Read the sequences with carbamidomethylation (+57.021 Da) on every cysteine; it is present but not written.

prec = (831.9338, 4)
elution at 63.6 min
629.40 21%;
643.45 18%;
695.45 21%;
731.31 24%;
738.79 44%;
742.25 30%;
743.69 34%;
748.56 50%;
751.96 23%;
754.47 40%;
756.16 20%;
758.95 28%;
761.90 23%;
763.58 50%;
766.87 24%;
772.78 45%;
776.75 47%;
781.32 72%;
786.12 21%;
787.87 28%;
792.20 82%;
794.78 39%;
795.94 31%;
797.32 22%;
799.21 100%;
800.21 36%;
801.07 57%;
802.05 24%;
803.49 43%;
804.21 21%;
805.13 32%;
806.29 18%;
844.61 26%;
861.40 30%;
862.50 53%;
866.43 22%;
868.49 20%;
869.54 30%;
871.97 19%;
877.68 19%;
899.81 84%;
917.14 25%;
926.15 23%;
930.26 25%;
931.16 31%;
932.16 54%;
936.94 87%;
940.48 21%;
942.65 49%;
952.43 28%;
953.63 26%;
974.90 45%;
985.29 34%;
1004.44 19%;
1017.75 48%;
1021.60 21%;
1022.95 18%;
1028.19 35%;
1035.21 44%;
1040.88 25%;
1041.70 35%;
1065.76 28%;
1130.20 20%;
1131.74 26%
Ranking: {"DQEKQIGNENYKKRNFPVAIEQYKKAW": "secure"}
Modifications: none
Bond coverage: 5 of 26
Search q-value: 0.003
Protein's organism: Schizosaccharomyces pombe
Order not fixed by the main ion series: D1-Q5, G7-A19, E21-Q22, Y23-W27
Interpreted peaks: 629.40 = b5, 695.45 = y5, 742.25 = b6, 866.43 = b14++ or y14-H2O++, 952.43 = y7, 1065.76 = y8

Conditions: The sample derives from Schizosaccharomyces pombe OY26. The sample: strain: oy26; material: whole cell lysate; extract: in-gel digest with AspN. Protease for the digest: Asp-N. The spectra come from LTQ Orbitrap Elite, and fragmentation was by CID. Fragment m/z values are accurate only to about 0.5.